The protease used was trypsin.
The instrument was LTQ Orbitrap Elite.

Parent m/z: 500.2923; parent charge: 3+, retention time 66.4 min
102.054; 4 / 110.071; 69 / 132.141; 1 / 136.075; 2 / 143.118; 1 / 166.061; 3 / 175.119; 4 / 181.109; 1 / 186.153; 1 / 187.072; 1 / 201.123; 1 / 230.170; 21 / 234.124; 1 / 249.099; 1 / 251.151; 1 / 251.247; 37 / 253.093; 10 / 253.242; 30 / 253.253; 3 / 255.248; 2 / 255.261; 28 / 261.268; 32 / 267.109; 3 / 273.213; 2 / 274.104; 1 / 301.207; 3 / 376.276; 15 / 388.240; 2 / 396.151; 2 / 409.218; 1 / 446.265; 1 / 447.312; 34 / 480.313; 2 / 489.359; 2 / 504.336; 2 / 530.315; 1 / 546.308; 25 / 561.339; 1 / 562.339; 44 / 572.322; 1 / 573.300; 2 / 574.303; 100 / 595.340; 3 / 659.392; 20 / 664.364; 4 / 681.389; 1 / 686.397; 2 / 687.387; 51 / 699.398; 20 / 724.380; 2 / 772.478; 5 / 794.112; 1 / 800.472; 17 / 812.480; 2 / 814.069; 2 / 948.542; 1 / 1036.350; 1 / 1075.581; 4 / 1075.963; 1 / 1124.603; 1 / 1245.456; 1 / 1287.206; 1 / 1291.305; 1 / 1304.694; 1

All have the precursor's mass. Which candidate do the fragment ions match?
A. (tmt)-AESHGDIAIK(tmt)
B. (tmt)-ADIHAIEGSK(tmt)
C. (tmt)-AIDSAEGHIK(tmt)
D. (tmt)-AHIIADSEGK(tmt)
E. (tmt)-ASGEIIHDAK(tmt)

(tmt)-ASGEIIHDAK(tmt), listed as E. Tally of matched b and y ions: 3 for A, 2 for B, 5 for C, 3 for D and 10 for E.

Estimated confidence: firm
Matched peaks: 376.276 y1; 447.312 y2; 562.339 y3; 699.398 y4; 812.480 y5; 301.207 b1; 388.240 b2; 574.303 b4; 687.387 b5; 800.472 b6; 681.389 y4-H2O; 273.213 a1; 546.308 a4; 659.392 a5; 772.478 a6; 187.072 internal GE; 251.151 internal IH; 253.093 internal HD; 274.104 internal SGE; 102.054 immonium E; 110.071 immonium H; 230.170 cleaved tag